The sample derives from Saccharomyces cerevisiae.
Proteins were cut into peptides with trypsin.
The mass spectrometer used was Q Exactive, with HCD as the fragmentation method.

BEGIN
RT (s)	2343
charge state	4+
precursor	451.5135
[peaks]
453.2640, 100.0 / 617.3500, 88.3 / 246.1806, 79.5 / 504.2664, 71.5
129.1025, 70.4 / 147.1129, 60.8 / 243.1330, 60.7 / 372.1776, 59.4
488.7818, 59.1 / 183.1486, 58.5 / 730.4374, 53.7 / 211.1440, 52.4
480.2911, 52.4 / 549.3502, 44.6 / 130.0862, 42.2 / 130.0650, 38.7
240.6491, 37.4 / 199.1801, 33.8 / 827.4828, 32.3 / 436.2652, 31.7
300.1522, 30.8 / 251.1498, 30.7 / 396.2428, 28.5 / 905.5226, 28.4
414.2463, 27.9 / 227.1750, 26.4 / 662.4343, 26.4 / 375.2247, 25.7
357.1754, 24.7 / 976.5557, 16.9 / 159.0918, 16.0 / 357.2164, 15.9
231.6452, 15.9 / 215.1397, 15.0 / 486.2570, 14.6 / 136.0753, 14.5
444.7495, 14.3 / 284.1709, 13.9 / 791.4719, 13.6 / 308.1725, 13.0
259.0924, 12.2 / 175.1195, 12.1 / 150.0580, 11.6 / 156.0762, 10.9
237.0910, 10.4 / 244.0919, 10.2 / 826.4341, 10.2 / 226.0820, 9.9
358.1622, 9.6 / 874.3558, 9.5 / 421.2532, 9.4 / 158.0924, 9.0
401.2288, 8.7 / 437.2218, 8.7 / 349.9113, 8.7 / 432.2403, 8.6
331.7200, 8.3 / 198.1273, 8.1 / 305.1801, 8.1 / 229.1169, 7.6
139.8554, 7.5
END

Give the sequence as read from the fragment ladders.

The precursor at m/z 451.5135, charge 4+, has a neutral mass of 1802.025 Da.

Series: y; read from: C-terminus; start: water plus a proton (19.018):
y1 147.1129: +128.0951 = K
y2 246.1806: +99.0677 = V
y3 375.2247: +129.0441 = E
y4 504.2664: +129.0417 = E
y5 617.3500: +113.0836 = L/I
y6 730.4374: +113.0874 = L/I
y7 827.4828: +97.0454 = P
Final y -> MH+: 975.55 = unidentified residues

b ladder from the N-terminus, baseline proton = 1.007:
b? 436.2652: +435.2579 = unidentified residues
b? 549.3502: +113.0850 = L/I
b? 662.4343: +113.0841 = L/I
b? 791.4719: +129.0376 = E
b? 905.5226: +114.0507 = N
b? 976.5557: +71.0331 = A

That gives <435.2579>LLENAPLLEEVK; these steps do not settle the rest. Read L as L or I.

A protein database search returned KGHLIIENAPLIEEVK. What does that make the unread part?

- KGHL: calculated 435.259, observed 435.2579
Whole peptide: calculated 1802.030 Da, measured 1802.025.

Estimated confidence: 99%
Labelled peaks: {"y1-H2O": 129.1025, "y1-NH3": 130.0862, "y1": 147.1129, "internal PL-CO": 183.1486, "internal LI-CO": 199.1801, "internal PL": 211.1440, "internal IE-CO": 215.1397, "internal EN-H2O": 226.0820, "internal LI": 227.1750, "internal EV": 229.1169, "internal IE": 243.1330, "internal EN": 244.0919, "y2": 246.1806, "internal HL": 251.1498, "internal EE": 259.0924, "internal GHL": 308.1725, "b6^2": 331.7200, "internal IEN": 357.1754, "y3-H2O": 357.2164, "internal EEV": 358.1622, "internal IEE": 372.1776, "y3": 375.2247, "b7^2": 396.2428, "y7^2": 414.2463, "internal GHLI": 421.2532, "b4": 436.2652, "b8-NH3^2": 444.7495, "b8^2": 453.2640, "y4-H2O": 486.2570, "b9^2": 488.7818, "y4": 504.2664, "b5": 549.3502, "y5": 617.3500, "b6": 662.4343, "y6": 730.4374, "b7": 791.4719, "y7": 827.4828, "b8": 905.5226, "b9": 976.5557}